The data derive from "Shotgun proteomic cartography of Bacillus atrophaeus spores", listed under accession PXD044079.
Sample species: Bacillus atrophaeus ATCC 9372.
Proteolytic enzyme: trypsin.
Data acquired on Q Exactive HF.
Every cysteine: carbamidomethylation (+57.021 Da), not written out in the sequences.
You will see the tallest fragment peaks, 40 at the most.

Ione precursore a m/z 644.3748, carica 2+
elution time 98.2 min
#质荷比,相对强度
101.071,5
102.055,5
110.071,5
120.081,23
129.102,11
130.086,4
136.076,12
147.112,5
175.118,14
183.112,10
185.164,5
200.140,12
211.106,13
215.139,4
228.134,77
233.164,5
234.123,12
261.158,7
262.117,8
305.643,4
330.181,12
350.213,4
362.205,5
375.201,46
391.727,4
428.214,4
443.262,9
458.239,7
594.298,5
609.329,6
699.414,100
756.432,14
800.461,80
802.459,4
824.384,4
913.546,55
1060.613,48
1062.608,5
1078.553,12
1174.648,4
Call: INFLTPNTIVR - 99%
Calculated mass: 1286.7347 Da; Error: +0.3 ppm; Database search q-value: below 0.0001; Precursor neutral mass: 1286.735 Da; Order taken from the database: P6-V10
Identified fragments:
Imm-F	120.081
y1	175.118
a2	200.140
b2-17	211.106
LT internal	215.139
b2	228.134
FL-28 internal	233.164
NF-28 internal	234.123
FL internal	261.158
NF internal	262.117
y6^2+	350.213
FLT internal	362.205
b3	375.201
y7-18^2+	391.727
y6	699.414
y7	800.461
y8	913.546
y9	1060.613
y10	1174.648